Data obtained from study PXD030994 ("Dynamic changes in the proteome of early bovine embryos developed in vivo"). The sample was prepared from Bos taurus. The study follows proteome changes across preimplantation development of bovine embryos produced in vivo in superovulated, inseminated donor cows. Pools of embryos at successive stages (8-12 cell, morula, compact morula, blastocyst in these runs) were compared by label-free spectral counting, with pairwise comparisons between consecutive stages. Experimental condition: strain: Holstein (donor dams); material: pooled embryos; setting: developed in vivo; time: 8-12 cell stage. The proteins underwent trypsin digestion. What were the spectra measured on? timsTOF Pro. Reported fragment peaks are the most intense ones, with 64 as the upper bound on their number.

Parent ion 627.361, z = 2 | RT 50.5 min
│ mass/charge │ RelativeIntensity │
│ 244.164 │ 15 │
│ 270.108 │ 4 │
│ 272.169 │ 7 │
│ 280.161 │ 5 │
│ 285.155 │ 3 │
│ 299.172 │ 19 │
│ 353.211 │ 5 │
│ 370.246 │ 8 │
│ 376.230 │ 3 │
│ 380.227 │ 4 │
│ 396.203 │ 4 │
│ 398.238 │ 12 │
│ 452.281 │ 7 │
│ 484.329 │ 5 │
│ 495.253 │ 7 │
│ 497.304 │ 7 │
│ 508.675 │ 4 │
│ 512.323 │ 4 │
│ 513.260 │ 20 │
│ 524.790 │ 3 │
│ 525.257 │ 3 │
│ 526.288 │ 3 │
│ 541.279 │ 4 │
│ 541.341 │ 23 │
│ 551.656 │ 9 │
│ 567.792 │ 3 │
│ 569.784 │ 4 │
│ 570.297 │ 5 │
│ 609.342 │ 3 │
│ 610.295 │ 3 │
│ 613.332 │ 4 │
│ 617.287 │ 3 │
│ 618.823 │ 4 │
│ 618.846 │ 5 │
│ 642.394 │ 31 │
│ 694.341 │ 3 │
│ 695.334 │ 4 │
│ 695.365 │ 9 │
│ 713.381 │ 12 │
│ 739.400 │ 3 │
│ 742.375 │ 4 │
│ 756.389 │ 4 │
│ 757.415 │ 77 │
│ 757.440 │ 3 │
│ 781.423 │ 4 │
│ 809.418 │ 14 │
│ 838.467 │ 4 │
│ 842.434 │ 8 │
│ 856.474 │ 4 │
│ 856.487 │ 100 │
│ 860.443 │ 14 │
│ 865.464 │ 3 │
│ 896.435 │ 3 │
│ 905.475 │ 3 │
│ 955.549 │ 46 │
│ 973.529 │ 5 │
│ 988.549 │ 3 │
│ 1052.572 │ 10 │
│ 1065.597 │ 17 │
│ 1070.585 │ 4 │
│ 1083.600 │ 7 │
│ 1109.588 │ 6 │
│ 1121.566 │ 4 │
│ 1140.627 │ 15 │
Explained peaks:
- 856.49: y8
- 757.42: y7
- 955.55: y9
- 642.39: y6
- 541.34: y5
- 299.17: b3
- 1065.60: y10-18
- 1140.63: y11
- 398.24: b4
- 713.38: b7
- 695.37: b7-18
- 1083.60: y10
- 497.30: b5
- 272.17: y2
- 618.85: parent-17(2+)
- 484.33: y4
- 380.23: b4-18
- 838.47: y8-18
- 739.40: y7-18
- 285.16: int(GQV)
Putative IDs:
1) IGQVVDTGVLPR | 0.99
PTMs: none
Monoisotopic mass: 1252.7139 Da
Backbone bonds with an ion: 9 of 11
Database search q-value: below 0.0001
Neutral mass: 1252.707 Da